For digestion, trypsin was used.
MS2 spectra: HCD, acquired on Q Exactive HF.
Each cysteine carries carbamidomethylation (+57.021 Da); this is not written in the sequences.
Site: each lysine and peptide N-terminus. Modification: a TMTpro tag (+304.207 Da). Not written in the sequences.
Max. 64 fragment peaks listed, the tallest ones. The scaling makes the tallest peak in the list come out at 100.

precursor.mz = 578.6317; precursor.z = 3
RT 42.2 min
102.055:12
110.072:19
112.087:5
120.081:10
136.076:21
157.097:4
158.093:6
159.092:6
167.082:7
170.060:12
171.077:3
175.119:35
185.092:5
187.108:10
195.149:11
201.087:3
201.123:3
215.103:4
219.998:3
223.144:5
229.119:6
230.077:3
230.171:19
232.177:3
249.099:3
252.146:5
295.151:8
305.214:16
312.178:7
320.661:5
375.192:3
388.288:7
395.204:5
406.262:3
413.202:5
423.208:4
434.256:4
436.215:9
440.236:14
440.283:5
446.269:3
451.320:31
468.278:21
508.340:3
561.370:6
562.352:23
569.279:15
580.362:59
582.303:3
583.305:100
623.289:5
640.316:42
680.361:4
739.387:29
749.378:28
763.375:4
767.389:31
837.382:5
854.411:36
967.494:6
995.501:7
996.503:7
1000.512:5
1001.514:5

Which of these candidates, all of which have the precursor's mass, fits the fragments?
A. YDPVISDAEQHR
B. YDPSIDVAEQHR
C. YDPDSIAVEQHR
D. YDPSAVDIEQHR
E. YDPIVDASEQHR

The answer is B.

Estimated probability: 0.99
Labelled peaks: imm. E at 102.055, imm. H at 110.072, imm. R-NH3 at 112.087, imm. Y at 136.076, PS-CO internal at 157.097, y1-NH3 at 158.093, PS-H2O internal at 167.082, y1 at 175.119, PS internal at 185.092, DV-CO internal at 187.108, AE internal at 201.087, SI internal at 201.123, DV internal at 215.103, ID internal at 229.119, y2-NH3 at 295.151, tag ion at 305.214, y2 at 312.178, y5++ at 320.661, DPSI internal at 413.202, y3-NH3 at 423.208, y3 at 440.236, a1 at 440.283, b1 at 468.278, y4 at 569.279, b2 at 583.305, y5-NH3 at 623.289, y5 at 640.316, b3 at 680.361, y6 at 739.387, b4-H2O at 749.378, b4 at 767.389, y7-NH3 at 837.382, y7 at 854.411, y8 at 967.494, b6 at 995.501, b6 M+1 at 996.503